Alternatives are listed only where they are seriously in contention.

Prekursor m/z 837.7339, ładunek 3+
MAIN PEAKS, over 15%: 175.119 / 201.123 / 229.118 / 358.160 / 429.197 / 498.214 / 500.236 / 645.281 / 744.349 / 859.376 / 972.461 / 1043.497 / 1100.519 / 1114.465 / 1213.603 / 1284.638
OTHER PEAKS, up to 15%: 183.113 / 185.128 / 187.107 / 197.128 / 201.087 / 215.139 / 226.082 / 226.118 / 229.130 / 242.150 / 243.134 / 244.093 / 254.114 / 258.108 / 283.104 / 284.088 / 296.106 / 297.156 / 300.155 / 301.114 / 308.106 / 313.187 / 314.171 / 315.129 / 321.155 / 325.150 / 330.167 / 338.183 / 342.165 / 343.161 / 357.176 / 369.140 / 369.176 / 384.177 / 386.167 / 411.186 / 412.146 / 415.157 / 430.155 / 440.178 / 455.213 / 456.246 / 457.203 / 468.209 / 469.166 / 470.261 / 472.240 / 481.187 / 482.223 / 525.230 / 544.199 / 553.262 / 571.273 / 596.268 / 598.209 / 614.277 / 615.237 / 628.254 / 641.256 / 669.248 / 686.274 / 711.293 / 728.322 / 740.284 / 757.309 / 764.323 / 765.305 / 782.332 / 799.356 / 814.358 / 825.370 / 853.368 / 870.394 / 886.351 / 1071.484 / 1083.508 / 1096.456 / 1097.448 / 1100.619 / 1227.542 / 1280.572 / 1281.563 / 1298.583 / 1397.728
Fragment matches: [(175.119, "y1"), (338.183, "y2"), (498.214, "y3"), (645.281, "y4"), (744.349, "y5"), (859.376, "y6"), (972.461, "y7"), (1043.497, "y8"), (1100.519, "y9"), (1213.603, "y10"), (1284.638, "y11"), (1397.728, "y12"), (229.118, "b2"), (358.160, "b3"), (429.197, "b4"), (500.236, "b5"), (571.273, "b6"), (814.358, "b8"), (1114.465, "b11"), (1227.542, "b12"), (1298.583, "b13"), (321.155, "y2-NH3"), (481.187, "y3-NH3"), (628.254, "y4-NH3"), (411.186, "b4-H2O"), (482.223, "b5-H2O"), (553.262, "b6-H2O"), (853.368, "b9-H2O"), (1096.456, "b11-H2O"), (1097.448, "b11-NH3"), (1280.572, "b13-H2O"), (1281.563, "b13-NH3"), (201.123, "a2"), (330.167, "a3"), (472.240, "a5"), (185.128, "int. LA"), (201.087, "int. EA"), (215.139, "int. LE-CO"), (226.082, "int. NE-H2O"), (242.150, "int. AIG"), (243.134, "int. LE"), (244.093, "int. NE"), (283.104, "int. NEG-H2O"), (300.155, "int. AID"), (301.114, "int. NEG"), (308.106, "int. FC[Carbamidomethyl]"), (313.187, "int. AIGA"), (314.171, "int. LEA"), (315.129, "int. ANE"), (343.161, "int. EAAA"), (357.176, "int. NEL"), (386.167, "int. AANE"), (415.157, "int. NEGN"), (430.155, "int. EGNE")]
ID: DLEAAANEGNELAIGAIDVFC[Carbamidomethyl]YR (99%)
Formula: C108H167N29O38S
Calculated mass: 2510.1748 Da
Error: +2.0 ppm
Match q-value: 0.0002
From protein: Acetate kinase (ackA, C7GEX0)
Residues: 285-307
Taxon: Roseburia intestinalis

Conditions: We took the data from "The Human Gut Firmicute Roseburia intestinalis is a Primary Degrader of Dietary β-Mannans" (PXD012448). The sample originates from Roseburia intestinalis L1-82. Experimental condition: strain: L1-82; genome: PRJNA30005; medium: YCFA with 0.5% acetylated galactoglucomannan; time: mid-exponential phase. The proteins were cleaved with trypsin. Run on Q Exactive, fragmented with HCD.